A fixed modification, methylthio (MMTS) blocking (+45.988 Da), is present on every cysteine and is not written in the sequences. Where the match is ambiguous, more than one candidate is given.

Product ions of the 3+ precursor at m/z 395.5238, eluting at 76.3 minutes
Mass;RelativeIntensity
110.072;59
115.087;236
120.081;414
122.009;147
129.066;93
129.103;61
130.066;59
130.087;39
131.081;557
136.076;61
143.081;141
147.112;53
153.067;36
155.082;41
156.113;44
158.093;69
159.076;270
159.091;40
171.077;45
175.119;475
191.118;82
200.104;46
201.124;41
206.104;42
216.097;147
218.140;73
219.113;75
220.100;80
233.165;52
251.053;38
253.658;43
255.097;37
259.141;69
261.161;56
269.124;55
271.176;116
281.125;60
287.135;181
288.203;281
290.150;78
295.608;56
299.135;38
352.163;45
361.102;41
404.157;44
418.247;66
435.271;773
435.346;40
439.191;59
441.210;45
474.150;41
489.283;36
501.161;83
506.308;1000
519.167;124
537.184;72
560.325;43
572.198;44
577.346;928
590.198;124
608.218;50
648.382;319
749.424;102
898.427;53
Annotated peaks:
int(AA-CO): 115.087
Imm-F: 120.081
int(AG): 129.066
a2: 131.081
int(AA): 143.081
y1-NH3: 158.093
b2: 159.076
y1: 175.119
int(AF-CO): 191.118
int(AGA): 200.104
b3: 216.097
y3^2+: 218.140
int(AF): 219.113
int(FL-CO): 233.165
int(CT): 251.053
y4^2+: 253.658
a4: 259.141
int(FL): 261.161
b4-H2O: 269.124
y2-NH3: 271.176
b4: 287.135
y2: 288.203
int(AAF): 290.150
y3-NH3: 418.247
y3: 435.271
y4-NH3: 489.283
y4: 506.308
b6-H2O: 519.167
b6: 537.184
y5: 577.346
b7: 608.218
y6: 648.382
y7: 749.424
y8: 898.427
ID: SAGACTAAAFLR
Match probability: 99%
Modified residues: only the fixed ones | Mass error: +1.5 ppm | Protein: Cytosol aminopeptidase (Lap3, Q68FS4) | Neutral mass: 1183.550 Da | Order not shown by the fragments: S1-A2

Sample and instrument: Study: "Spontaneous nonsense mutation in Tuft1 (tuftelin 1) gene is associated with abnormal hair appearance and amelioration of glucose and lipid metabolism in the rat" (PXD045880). Sample: Rattus norvegicus. The sample: strain: BXH6 recombinant inbred; material: liver; genotype: wild type. The digesting enzyme was trypsin. MS2 spectra: HCD, acquired on Orbitrap Exploris 480.